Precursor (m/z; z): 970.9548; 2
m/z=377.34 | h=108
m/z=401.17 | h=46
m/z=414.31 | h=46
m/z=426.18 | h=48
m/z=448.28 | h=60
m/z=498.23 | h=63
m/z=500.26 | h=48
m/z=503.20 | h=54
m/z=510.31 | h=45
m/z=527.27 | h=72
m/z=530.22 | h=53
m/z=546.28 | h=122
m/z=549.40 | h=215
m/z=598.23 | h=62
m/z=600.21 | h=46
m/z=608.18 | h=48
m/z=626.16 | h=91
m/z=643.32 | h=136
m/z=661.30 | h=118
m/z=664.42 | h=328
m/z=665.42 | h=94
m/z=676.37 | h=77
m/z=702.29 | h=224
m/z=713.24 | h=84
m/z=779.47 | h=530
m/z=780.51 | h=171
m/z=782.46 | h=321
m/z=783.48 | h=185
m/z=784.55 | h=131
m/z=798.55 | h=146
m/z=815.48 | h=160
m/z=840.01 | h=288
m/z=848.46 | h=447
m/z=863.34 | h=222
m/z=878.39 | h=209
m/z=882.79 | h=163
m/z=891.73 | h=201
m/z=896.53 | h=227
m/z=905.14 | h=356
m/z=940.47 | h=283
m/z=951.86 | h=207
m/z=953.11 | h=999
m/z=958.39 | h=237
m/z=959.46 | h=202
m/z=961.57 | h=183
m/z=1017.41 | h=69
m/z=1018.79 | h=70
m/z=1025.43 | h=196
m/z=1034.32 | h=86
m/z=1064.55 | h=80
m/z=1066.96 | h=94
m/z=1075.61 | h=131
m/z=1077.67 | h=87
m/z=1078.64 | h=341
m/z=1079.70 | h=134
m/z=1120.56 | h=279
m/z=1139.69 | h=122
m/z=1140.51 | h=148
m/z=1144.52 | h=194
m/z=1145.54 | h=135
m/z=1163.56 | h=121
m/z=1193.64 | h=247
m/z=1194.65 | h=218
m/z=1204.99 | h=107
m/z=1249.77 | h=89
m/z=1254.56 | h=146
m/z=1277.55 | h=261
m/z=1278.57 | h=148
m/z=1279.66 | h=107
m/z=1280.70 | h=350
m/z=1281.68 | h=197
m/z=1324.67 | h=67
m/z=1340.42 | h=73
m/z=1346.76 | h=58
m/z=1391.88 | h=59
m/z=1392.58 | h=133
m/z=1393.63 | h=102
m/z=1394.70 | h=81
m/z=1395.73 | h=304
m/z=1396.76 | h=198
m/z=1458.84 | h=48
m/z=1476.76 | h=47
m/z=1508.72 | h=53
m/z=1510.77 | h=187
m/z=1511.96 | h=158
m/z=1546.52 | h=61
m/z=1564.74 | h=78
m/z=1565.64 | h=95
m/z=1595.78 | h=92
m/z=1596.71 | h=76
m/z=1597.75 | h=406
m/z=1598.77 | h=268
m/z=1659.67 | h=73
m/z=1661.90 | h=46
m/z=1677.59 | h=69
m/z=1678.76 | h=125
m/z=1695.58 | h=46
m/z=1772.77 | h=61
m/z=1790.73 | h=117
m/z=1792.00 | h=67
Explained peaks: 377.34 = y3, 414.31 = b5-17, 448.28 = y4, 546.28 = b6, 549.40 = y5, 643.32 = b7-18, 661.30 = b7, 664.42 = y6, 665.42 = y6 iso1, 779.47 = y7, 780.51 = y7 iso1, 863.34 = b9, 958.39 = b10-18, 1078.64 = y9, 1079.70 = y9 iso1, 1144.52 = b11-18, 1145.54 = b11-18 iso1, 1193.64 = y10, 1194.65 = y10 iso1, 1277.55 = b12, 1278.57 = b12 iso1, 1280.70 = y11, 1281.68 = y11 iso1, 1392.58 = b13, 1393.63 = b13 iso1, 1395.73 = y12, 1396.76 = y12 iso1, 1510.77 = y13, 1511.96 = y13 iso1, 1546.52 = b15-18, 1564.74 = b15, 1597.75 = y14, 1598.77 = y14 iso1, 1659.67 = b16-18, 1677.59 = b16, 1772.77 = b17-18, 1790.73 = b17
Likeliest peptide: GTGQSDDSDIWDDTALIK[+4.0251]
Reliability: confident, 99%
Mods: a SILAC label on K18
Calculated mass: 1939.8949 Da
Precursor error: +0.1 ppm
Intensity explained: 44%
Backbone bonds with an ion: 13 of 17
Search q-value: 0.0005
Protein: Survival motor neuron protein (SMN1, Q16637)
Residues: 24-41
Protein's organism: Homo sapiens
Measured neutral mass: 1939.895 Da

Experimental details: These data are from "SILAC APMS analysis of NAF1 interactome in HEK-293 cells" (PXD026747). The biological source of the sample is Homo sapiens. Conditions of this sample: strain: Flp-In T-REx 293; material: cells; time: 3 h induction. The proteins were cleaved with trypsin. Data acquired on LTQ Orbitrap Elite. MS2 resolution: low (0.5 m/z tolerance).